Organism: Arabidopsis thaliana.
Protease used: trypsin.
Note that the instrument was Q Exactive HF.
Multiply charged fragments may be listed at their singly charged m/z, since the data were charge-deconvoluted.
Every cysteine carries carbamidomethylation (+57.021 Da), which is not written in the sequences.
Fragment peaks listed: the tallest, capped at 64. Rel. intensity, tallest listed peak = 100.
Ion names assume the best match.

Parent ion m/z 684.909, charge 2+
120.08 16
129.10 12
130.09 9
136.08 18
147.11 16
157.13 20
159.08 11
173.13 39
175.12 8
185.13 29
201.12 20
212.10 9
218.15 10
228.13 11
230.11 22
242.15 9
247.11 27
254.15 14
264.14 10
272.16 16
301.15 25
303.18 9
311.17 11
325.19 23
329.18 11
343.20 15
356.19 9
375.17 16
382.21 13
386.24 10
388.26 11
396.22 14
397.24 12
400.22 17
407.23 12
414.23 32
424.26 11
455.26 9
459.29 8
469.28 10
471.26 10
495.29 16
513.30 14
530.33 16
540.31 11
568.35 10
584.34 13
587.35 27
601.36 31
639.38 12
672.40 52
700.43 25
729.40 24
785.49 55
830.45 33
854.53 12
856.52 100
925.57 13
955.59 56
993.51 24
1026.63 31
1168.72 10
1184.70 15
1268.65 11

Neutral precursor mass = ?
The expression (m/z − 1.00728) × 2 evaluates to 1367.803 Da.

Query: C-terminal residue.
Lysine, symbol K.

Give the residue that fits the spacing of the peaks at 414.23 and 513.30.
A residue mass of 99.07, that of valine (V), matches the observed gap of 99.07.

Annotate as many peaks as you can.
y10 856.52
y11 955.59
y9 785.49
y8 672.40
b5 414.23
y7 601.36
y12 1026.63
b2 185.13
int. ASAA 301.15
b4-18 325.19
int. ASA 230.11
y2-17 201.12
a2 157.13
b3 272.16
b6-18 495.29
y6 530.33
y1 147.11
y14 1184.70
b4 343.20
b5-18 396.22
b6 513.30
b3-18 254.15
b7 584.34
y1-18 129.10
int. SAAV 329.18
y4 388.26
int. AS 159.08
y2 218.15
a5 386.24
int. ASA-18 212.10
int. AAV 242.15
y1-17 130.09
y5 459.29

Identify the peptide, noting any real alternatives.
{"LASAAVAIAAAAAVAK": "90%"}

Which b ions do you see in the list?
b2, b3, b4, b5, b6 and b7.

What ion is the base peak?
That peak, m/z 856.52, is y10: the last 10 residues (AIAAAAAVAK), charge 1+.

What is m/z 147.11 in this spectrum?
mz=147.11; ion=y1; description=the last residue (K), charge 1+